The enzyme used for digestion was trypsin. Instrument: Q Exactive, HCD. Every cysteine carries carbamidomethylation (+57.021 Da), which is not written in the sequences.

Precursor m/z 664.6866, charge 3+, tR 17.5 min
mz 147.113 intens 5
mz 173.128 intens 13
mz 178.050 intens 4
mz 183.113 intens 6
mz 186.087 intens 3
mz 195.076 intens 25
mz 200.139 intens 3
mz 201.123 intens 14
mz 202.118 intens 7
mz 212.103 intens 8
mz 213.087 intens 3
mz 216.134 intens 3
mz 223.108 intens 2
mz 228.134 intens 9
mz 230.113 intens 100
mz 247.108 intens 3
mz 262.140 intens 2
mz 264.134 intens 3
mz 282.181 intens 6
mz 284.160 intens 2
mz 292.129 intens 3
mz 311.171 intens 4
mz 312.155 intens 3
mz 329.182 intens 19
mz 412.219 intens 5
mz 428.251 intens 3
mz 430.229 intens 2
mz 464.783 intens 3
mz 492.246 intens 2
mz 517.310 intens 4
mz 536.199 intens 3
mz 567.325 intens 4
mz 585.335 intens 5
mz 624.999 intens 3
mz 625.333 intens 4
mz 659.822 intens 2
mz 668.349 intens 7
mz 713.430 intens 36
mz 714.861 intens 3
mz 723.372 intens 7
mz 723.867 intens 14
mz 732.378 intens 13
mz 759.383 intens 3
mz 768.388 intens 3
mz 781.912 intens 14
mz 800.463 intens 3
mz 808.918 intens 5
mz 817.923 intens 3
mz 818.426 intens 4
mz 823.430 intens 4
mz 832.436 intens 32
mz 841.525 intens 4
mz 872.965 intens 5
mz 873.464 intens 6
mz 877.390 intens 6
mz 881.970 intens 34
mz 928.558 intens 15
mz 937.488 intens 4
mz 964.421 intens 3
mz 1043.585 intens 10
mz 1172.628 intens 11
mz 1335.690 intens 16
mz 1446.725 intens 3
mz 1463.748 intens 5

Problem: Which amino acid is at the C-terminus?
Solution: Lysine (K)

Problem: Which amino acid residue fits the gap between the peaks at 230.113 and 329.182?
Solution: The spacing of 99.069 matches valine (V), whose residue mass is 99.068.

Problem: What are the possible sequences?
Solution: TQVTVQYEDSKPVRVDK (firm)

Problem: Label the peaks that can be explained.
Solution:
* 230.113 = b2
* 713.430 = y6
* 881.970 = y15²⁺
* 832.436 = y14²⁺
* 329.182 = b3
* 1335.690 = y11
* 928.558 = y8
* 781.912 = y13²⁺
* 201.123 = internal VT
* 723.867 = y12-NH3²⁺
* 173.128 = internal VT-CO
* 732.378 = y12²⁺
* 1172.628 = y10
* 1043.585 = y9
* 228.134 = internal QV
* 212.103 = b2-H2O
* 668.349 = y11²⁺
* 723.372 = y12-H2O²⁺
* 202.118 = a2
* 183.113 = internal VT-H2O
* 873.464 = y15-NH3²⁺
* 872.965 = y15-H2O²⁺
* 1463.748 = y12
* 412.219 = b4-H2O
* 147.113 = y1
* 841.525 = y7
* 823.430 = y14-H2O²⁺
* 937.488 = y16-NH3²⁺
* 517.310 = y4
* 311.171 = b3-H2O
* 567.325 = internal PVRVD
* 216.134 = internal SK
* 213.087 = b2-NH3
* 536.199 = internal QYED
* 464.783 = y8²⁺
* 264.134 = internal QY-CO
* 200.139 = internal QV-CO
* 428.251 = internal QVTV
* 292.129 = internal QY
* 1446.725 = y12-NH3
* 312.155 = b3-NH3
* 430.229 = b4
* 262.140 = y2
* 492.246 = internal TVQY

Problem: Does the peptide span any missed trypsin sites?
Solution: The count is 1, after R14.

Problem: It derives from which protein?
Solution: S-adenosylmethionine synthase (metK, F4LWW7, Tepidanaerobacter acetatoxydans), residues 179 to 195.

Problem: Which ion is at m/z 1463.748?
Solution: You are looking at y12 at m/z 1463.748, which corresponds to the last 12 residues (QYEDSKPVRVDK), charge 1+.

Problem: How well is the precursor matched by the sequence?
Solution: By calculation the m/z is 664.6847, which means an error of +2.8 ppm.